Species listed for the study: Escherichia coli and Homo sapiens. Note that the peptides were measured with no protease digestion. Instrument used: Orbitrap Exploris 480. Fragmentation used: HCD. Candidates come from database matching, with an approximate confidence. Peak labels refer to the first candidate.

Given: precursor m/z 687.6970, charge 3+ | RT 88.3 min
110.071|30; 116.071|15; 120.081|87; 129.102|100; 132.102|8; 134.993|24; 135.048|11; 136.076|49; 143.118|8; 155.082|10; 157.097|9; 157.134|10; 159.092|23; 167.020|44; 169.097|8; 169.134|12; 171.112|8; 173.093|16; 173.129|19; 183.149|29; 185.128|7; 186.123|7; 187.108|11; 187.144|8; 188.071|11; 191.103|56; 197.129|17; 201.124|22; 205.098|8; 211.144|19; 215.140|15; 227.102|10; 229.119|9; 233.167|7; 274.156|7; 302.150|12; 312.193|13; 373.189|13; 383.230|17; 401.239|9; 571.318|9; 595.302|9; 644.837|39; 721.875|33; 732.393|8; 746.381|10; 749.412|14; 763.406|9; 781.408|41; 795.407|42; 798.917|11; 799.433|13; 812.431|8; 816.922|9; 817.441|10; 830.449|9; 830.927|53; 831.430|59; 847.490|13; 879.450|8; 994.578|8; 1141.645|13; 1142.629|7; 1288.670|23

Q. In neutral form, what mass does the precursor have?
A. Computed: 2060.069 Da. Method: (m/z − 1.00728) × 3.

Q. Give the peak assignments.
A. imm. H 110.071; imm. F 120.081; a2 169.134; y2-H2O 173.093; y2 191.103; b2 197.129; PGF internal 302.150; PLT internal 312.193; PGFA internal 373.189; y4-H2O 383.230; y4 401.239; b9++ 571.318; b10++ 644.837; b12++ 721.875; b13++ 795.407; b14++ 830.927; b14++ iso1 831.430; b7 847.490; b15++ 879.450; b10 1288.670

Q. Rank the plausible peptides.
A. {"VPFPRLHFFM[Oxidation]PGFAPLTA": "99%"}

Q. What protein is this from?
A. Tubulin beta-3 chain (TUBB3, Q13509, Homo sapiens), residues 258 to 275 (shared; other genes: 1).

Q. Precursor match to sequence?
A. The mass error is -0.7 ppm, as the calculated m/z is 687.6975.

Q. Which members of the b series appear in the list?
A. b2, b7, b9, b10, b12, b13, b14 and b15.

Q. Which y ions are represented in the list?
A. y2 and y4.